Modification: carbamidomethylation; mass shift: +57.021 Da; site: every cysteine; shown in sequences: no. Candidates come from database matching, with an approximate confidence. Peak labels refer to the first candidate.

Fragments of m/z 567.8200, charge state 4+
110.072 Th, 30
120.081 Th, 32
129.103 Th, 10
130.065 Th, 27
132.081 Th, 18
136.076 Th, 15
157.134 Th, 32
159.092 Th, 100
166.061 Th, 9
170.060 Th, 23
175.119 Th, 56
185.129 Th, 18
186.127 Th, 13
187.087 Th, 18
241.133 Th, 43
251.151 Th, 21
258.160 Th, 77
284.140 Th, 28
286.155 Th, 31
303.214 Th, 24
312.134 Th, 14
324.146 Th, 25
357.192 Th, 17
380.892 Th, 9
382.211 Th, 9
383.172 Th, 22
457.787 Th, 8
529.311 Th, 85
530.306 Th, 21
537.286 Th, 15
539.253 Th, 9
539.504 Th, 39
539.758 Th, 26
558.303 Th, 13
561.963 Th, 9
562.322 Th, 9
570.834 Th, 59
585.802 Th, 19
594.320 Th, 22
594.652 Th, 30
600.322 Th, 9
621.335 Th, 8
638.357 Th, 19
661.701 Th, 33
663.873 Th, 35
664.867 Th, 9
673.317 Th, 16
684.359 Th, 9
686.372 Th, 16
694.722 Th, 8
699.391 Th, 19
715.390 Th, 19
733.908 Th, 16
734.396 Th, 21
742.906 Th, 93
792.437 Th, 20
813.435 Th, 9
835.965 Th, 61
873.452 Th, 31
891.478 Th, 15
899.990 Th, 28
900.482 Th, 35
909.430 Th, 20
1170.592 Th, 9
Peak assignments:
y1 +R: 175.119
y7(2+): 457.787
y9(2+) +PE: 570.834
y9(3+): 380.892
y10(2+) +W: 663.873
y11(2+) +A: 699.391
y12(2+) +S: 742.906
y13(2+) +V: 792.437
y14(2+) +S: 835.965
y15(2+) +Q: 899.990
y15(3+): 600.322
y17(3+) +AI: 661.701
y18(3+) +V: 694.722
b2 +WV: 286.155
b3 +A: 357.192
y9-NH3(2+): 562.322
y12-H2O(2+): 733.908
y12-NH3(2+): 734.396
y15-NH3(2+): 891.478
a2: 258.160
int(AI-CO): 157.134
int(AI): 185.129
int(WP): 284.140
imm(W): 159.092
Interpretation: WVAIQSVSAWPEKRGEIRR [fairly confident]
Modified residues: none
Mass error: +9.8 ppm
Explained intensity: 49%
From protein: Cytosolic non-specific dipeptidase (CNDP2, Q96KP4)
Neutral mass: 2267.251 Da

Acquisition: Source species: Homo sapiens. The proteins were cleaved with trypsin. Fragmented by HCD.